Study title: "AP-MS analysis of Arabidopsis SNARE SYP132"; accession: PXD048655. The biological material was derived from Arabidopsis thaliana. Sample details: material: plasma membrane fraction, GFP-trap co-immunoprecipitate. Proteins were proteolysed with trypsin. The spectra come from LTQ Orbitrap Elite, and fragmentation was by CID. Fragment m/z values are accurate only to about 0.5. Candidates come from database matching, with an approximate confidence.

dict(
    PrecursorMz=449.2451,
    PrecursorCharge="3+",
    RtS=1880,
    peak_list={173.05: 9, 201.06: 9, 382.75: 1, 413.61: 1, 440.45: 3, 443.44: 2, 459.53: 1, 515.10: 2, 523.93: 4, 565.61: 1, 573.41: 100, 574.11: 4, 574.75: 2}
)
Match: TVVEEEEAKLAK - 0.90
Mods: none
Monoisotopic mass: 1344.7137 Da
Precursor error: -0.1 ppm
Explained intensity: 88%
Observed mass: 1344.713 Da
Peak annotations:
173.05 → a2
201.06 → b2
523.93 → y9^2+
573.41 → y10^2+